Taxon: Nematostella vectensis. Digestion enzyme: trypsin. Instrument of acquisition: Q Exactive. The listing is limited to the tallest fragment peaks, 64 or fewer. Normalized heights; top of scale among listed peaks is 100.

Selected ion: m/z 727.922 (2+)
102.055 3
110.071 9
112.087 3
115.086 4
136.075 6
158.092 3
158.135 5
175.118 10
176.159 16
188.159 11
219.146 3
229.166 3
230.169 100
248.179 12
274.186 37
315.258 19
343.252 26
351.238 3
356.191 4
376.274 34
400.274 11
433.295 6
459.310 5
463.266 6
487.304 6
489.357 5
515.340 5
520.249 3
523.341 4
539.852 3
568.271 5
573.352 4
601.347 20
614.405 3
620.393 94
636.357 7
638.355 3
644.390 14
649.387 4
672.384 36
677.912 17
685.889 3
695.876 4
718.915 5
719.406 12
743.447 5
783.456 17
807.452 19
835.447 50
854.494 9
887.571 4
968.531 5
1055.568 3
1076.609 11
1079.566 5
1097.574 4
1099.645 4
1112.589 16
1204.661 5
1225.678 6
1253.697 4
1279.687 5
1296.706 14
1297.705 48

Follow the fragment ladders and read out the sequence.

The precursor, m/z 727.922 with charge state 2+, has neutral mass 1453.829 Da.

y series | from C-terminus | start H2O + H+ (19.018):
y1 376.274: +357.256 = K(+229.16)
y2 523.341: +147.067 = F
y3 620.393: +97.052 = P
y4 783.456: +163.063 = Y
y5 854.494: +71.038 = A
y6 968.531: +114.037 = N
y7 1055.568: +87.037 = S
y8 1112.589: +57.021 = G
From the final y ion to the full peptide (MH+): 342.25 = L/I with the terminal +229.16

The b series goes from the N-terminus, and its starting value is a proton (1.007):
b1 343.252: +342.245 = L/I with the terminal +229.16
b2 400.274: +57.022 = G
b3 487.304: +87.030 = S
b4 601.347: +114.043 = N
b5 672.384: +71.037 = A
b6 835.447: +163.063 = Y
b8 1079.566: +244.119 = a gap (could be F + P, or L/I + M, in either order)
Going from the last b ion to the whole peptide (MH+ minus water): 357.26 = K(+229.16)

The peptide matched here is [TMT6plex]-LGSNAYPFK[TMT6plex]; its mass is calculated as 1453.833 Da. The steps do not tell L from I, so the letters chosen there are not shown by the ladders.

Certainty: almost certain, 99%
Peak assignments: imm. Y at 136.075, intact tag at 230.169, a1 at 315.258, b1 at 343.252, y1 at 376.274, b2 at 400.274, a3 at 459.310, b3 at 487.304, y2 at 523.341, a4 at 573.352, b4 at 601.347, y3 at 620.393, a5 at 644.390, b5 at 672.384, precursor-H2O 2+ at 718.915, precursor-NH3 2+ at 719.406, y4 at 783.456, a6 at 807.452, b6 at 835.447, y5 at 854.494, y6 at 968.531, y7 at 1055.568, b8 at 1079.566, y8 at 1112.589